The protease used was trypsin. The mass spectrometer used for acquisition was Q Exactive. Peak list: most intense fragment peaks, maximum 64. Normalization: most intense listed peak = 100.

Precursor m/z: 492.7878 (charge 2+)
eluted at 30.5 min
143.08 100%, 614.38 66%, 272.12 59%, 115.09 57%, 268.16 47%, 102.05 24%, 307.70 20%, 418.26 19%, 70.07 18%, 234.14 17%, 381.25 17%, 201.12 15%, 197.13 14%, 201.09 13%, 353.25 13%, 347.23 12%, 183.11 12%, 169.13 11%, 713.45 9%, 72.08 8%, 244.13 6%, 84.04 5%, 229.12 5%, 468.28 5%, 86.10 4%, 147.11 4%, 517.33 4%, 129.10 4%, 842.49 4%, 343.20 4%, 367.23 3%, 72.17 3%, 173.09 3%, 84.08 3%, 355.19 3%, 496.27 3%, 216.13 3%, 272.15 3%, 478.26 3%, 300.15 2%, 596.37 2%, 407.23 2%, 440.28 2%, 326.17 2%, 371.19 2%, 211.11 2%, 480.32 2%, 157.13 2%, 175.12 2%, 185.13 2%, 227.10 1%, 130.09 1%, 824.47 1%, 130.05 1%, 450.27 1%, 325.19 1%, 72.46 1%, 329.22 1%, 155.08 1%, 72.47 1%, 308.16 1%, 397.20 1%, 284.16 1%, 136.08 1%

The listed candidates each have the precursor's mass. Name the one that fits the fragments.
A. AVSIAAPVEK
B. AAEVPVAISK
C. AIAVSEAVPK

B, that is, AAEVPVAISK. How many b and y ions match? 1 for A, 12 for B and 2 for C.

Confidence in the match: confident, 99%
Peak identities: imm. P = 70.07; imm. V = 72.08; imm. E-18 = 84.04; imm. K-17 = 84.08; imm. L/I = 86.10; imm. E = 102.05; a2 = 115.09; y1-18 = 129.10; y1-17 = 130.09; b2 = 143.08; y1 = 147.11; internal AI-28 = 157.13; internal VP-28 = 169.13; internal AE-28 = 173.09; internal IS-18 = 183.11; internal AI = 185.13; internal VP = 197.13; internal AE = 201.09; internal IS = 201.12; internal EV-18 = 211.11; y2-18 = 216.13; internal EV = 229.12; y2 = 234.14; a3 = 244.13; internal PVA = 268.16; b3 = 272.12; internal AEV = 300.15; y6^2 = 307.70; y3-18 = 329.22; a4 = 343.20; y3 = 347.23; internal VPVA = 367.23; b4 = 371.19; internal PVAI = 381.25; internal AEVP = 397.20; y4 = 418.26; internal PVAIS = 468.28; y5 = 517.33; y6-18 = 596.37; y6 = 614.38; y7 = 713.45; y8 = 842.49